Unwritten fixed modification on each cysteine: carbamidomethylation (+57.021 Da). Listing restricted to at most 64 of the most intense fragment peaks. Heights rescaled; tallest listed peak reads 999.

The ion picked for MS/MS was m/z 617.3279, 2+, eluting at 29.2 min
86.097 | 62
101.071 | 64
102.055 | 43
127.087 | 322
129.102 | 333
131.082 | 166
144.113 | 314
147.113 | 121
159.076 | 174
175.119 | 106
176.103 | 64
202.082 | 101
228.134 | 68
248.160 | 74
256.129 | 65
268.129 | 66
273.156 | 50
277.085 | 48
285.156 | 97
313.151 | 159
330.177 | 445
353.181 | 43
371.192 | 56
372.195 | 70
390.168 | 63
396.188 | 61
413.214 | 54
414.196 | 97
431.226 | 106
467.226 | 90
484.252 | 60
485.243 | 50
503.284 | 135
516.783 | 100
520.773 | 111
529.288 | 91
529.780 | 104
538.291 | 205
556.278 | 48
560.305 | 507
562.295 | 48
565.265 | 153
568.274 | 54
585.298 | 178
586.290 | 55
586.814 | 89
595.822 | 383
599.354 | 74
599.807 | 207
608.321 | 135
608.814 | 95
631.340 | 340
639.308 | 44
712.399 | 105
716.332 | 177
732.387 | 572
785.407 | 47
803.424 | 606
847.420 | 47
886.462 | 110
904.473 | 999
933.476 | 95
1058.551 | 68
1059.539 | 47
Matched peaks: 147.113 [y1]; 248.160 [y2]; 503.284 [y5]; 560.305 [y6]; 631.340 [y7]; 732.387 [y8]; 803.424 [y9]; 904.473 [y10]; 516.783 [y11++]; 202.082 [b2]; 330.177 [b3]; 431.226 [b4]; 129.102 [y1-H2O]; 785.407 [y9-H2O]; 886.462 [y10-H2O]; 313.151 [b3-NH3]; 413.214 [b4-H2O]; 414.196 [b4-NH3]; 484.252 [b5-H2O]; 585.298 [b6-H2O]; 608.321 [precursor-H2O++]; 608.814 [precursor-NH3++]; 131.082 [GT-CO internal]; 159.076 [GT internal]; 256.129 [PGT internal]
Top hit: [Carbamyl]-SAKTATAGPGTTK
ID confidence: fairly high, 95%
Not ruled out: none
Modifications: carbamylation on the N-terminus
Molecular formula: C50H88N16O20
Precursor error: +4.2 ppm
Protein: Microtubule-associated protein 1B (MAP1B, P46821)
Residues: 2331-2343
Protein's organism: Homo sapiens
Order not shown by the fragments: S1-A2, P9-T11

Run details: The sample was prepared from Homo sapiens. Sample details: material: glioblastoma cell line cells. Precursor fragmentation: HCD.